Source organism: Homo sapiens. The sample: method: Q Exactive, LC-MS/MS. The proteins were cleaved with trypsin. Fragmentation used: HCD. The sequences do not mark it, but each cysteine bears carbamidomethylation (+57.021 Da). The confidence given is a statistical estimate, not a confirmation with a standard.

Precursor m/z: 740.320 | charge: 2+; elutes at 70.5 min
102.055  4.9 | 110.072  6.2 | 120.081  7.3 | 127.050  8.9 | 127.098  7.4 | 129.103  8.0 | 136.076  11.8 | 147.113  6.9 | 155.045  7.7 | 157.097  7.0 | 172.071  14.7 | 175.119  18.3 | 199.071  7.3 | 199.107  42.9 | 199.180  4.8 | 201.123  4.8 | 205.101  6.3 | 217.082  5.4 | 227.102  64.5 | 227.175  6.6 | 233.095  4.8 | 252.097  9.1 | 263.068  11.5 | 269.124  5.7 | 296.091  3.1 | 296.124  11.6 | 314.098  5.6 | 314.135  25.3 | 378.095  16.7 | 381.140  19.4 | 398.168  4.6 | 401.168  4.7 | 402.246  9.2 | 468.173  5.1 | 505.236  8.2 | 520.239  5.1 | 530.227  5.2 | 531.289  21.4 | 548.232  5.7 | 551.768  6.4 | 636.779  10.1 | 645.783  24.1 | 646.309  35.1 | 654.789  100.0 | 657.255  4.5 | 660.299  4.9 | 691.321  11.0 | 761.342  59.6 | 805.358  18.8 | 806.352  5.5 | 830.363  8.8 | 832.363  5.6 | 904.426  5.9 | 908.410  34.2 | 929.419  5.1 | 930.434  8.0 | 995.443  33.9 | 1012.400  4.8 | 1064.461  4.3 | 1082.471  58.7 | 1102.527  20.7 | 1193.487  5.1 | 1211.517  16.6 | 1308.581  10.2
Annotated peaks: 102.055: immonium E; 120.081: immonium F; 155.045: b2-NH3; 172.071: b2; 175.119: y1; 199.071: int. ES-H2O; 199.107: int. PE-CO; 217.082: int. ES; 227.102: int. PE; 252.097: b3-NH3; 269.124: b3; 296.124: int. PES-H2O; 314.135: int. PES; 381.140: b4-NH3; 398.168: b4; 401.168: int. PESS; 402.246: y3; 468.173: b5-NH3; 531.289: y4; 548.232: int. PESSF; 645.783: y11-H2O^2; 646.309: y5; 654.789: y11^2; 761.342: y6; 908.410: y7; 995.443: y8; 1064.461: y9-H2O; 1082.471: y9; 1211.517: y10; 1308.581: y11
Best match: GNPESSFN(+0.98)DENLR, probability 0.99
Mods: deamidation on N8; Molecular formula: C60H90N18O26; Bond coverage: 10 of 12; Protein: Cytochrome P450 2D6 (CYP2D6, P10635); Residues: 284-296; Protein's organism: Homo sapiens; Observed mass: 1478.625 Da; Order taken from the database: G1-N2, N11-L12